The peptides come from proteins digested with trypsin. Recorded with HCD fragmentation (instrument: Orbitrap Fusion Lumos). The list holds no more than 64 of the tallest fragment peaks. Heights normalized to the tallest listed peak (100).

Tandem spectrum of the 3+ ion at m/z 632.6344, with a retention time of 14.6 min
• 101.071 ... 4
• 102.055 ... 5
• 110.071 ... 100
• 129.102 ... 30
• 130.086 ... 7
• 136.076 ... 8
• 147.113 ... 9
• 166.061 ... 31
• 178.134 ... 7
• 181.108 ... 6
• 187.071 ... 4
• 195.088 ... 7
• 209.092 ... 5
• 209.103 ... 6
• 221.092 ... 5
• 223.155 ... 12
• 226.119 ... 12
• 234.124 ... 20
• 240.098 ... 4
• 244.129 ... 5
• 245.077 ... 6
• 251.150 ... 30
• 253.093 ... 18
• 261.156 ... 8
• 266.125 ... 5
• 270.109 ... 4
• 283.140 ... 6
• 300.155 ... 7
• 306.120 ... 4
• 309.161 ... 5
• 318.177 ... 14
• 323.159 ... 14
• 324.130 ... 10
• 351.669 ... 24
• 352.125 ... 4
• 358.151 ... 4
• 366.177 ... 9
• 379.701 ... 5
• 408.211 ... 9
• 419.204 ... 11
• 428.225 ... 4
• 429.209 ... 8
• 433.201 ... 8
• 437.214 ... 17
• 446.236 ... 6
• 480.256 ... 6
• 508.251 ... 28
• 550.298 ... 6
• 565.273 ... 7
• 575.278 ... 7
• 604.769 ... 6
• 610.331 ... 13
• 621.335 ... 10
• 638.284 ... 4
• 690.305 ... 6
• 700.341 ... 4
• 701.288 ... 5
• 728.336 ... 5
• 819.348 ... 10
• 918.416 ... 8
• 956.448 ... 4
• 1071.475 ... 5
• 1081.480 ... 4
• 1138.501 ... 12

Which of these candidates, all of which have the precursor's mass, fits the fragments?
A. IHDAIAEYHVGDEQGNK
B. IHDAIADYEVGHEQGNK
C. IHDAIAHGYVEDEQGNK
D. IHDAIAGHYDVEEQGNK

C
b and y ions that find a matching peak: 12 for A, 11 for B, 18 for C and 14 for D.

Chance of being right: 99%
Assignments:
y1	147.113
y2	261.156
y3	318.177
y4	446.236
y5	575.278
y6	690.305
y7	819.348
y8	918.416
y9	1081.480
y10	1138.501
y11(2+)	638.284
b2	251.150
b3	366.177
b4	437.214
b5	550.298
b6	621.335
b7(2+)	379.701
b8(2+)	408.211
y1-H2O	129.102
y1-NH3	130.086
y2-NH3	244.129
y4-H2O	428.225
y4-NH3	429.209
b4-H2O	419.204
a2	223.155
AH-CO internal	181.108
DA internal	187.071
HG internal	195.088
AH internal	209.103
GY internal	221.092
ED internal	245.077
HD internal	253.093
AHG internal	266.125
DAI internal	300.155
HDA internal	324.130
HGY internal	358.151
imm. Q	101.071
imm. E	102.055
imm. H	110.071
imm. Y	136.076